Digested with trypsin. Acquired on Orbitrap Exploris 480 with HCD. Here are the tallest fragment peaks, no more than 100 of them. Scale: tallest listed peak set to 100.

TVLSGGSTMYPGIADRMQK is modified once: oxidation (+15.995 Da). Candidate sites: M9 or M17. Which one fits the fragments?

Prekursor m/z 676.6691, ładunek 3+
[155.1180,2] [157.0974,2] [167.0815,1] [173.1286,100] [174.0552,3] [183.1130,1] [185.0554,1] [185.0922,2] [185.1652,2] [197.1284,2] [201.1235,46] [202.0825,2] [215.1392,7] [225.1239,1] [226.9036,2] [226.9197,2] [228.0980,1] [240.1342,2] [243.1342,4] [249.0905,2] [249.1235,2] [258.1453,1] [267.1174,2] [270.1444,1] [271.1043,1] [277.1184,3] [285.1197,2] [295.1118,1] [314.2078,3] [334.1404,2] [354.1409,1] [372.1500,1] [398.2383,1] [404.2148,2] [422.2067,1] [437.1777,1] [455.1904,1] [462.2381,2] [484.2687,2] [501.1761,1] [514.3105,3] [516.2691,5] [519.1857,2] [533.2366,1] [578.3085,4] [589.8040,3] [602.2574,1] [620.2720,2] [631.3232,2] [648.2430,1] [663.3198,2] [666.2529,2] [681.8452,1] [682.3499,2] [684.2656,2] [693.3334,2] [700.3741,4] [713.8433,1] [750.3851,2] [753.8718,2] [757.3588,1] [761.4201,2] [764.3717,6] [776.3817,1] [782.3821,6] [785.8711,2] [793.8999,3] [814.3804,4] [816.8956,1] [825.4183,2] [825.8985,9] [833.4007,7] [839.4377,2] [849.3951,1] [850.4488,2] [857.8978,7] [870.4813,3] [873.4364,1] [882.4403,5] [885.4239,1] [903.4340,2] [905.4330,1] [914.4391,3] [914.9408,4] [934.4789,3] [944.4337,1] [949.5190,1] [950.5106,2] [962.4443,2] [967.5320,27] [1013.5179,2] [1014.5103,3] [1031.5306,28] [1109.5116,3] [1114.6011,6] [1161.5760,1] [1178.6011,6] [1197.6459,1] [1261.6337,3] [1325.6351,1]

Site assignment: M17 (TVLSGGSTMYPGIADRM[Oxidation]QK). A modification at M17 accounts for y9^2 at 516.2691, y6 at 764.3717 and y9 at 1031.5306, whereas one at M9 does not.

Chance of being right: 99%
Annotated peaks: 422.2067 is y3, 578.3085 is y4, 693.3334 is y5, 764.3717 is y6, 934.4789 is y8, 1031.5306 is y9, 516.2691 is y9^2, 1325.6351 is y11, 663.3198 is y11^2, 713.8433 is y12^2, 757.3588 is y13^2, 785.8711 is y14^2, 814.3804 is y15^2, 857.8978 is y16^2, 914.4391 is y17^2, 201.1235 is b2, 314.2078 is b3, 258.1453 is y2-17, 514.3105 is y4-64, 700.3741 is y6-64, 870.4813 is y8-64, 967.5320 is y9-64, 1013.5179 is y9-18, 1014.5103 is y9-17, 484.2687 is y9-64^2, 1261.6337 is y11-64, 631.3232 is y11-64^2, 681.8452 is y12-64^2, 753.8718 is y14-64^2, 782.3821 is y15-64^2, 825.8985 is y16-64^2, 882.4403 is y17-64^2, 905.4330 is y17-18^2, 183.1130 is b2-18, 173.1286 is a2, 202.0825 is int SGG, 267.1174 is int MY-28, 295.1118 is int MY, 682.3499 is y12-64^2 M+1, 914.9408 is y17^2 M+1